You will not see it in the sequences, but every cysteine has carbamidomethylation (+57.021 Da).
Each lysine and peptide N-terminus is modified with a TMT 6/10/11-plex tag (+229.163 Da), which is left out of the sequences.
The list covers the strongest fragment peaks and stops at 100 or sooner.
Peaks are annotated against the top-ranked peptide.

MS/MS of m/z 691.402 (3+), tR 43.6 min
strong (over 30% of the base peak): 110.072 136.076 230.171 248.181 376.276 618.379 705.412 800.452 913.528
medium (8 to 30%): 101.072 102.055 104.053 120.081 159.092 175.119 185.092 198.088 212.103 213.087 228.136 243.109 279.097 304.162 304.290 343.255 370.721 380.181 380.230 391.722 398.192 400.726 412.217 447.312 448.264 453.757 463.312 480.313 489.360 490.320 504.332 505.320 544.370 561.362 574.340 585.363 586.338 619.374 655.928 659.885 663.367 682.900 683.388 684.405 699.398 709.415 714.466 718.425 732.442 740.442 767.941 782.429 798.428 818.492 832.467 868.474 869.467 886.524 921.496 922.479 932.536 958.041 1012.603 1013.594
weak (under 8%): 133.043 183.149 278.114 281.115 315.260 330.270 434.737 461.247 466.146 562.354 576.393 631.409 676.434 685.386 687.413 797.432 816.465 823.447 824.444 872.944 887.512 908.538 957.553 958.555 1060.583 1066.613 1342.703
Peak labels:
* 376.276 = y1
* 504.332 = y2
* 561.362 = y3
* 618.379 = y4
* 705.412 = y5
* 818.492 = y6
* 932.536 = y7
* 1060.583 = y8
* 687.413 = y11^2
* 585.363 = b3
* 699.398 = b4
* 800.452 = b5
* 913.528 = b6
* 1012.603 = b7
* 782.429 = b5-H2O
* 685.386 = precursor-H2O^3
* 243.109 = internal GGQ
* 101.072 = immonium Q
* 230.171 = intact tag
Ranked matches:
1) NIQNTLVQNLSGGQK: confident, 98%
Modified residues: only the fixed ones
Elemental formula: C83[13C]8H156N24[15N]2O28
Calculated monoisotopic mass: 2071.1791 Da
Matched intensity: 35%
Cleavages seen: 12 of 14
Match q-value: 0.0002
Source protein: ATP-binding cassette, subfamily A (ABC1), member 8a (Abca8a, D3ZCF8)
Protein positions: 612-626

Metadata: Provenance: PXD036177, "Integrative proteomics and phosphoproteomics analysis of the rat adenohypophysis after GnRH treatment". Source organism: Rattus norvegicus. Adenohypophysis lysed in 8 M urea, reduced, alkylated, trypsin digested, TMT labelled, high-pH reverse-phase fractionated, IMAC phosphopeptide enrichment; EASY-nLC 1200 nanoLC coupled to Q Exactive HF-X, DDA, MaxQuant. The sample: material: adenohypophysis; multiplexed conditions: negative control and GnRH (gonadorelin) treated. Digestion enzyme: trypsin. The fragments were produced by HCD.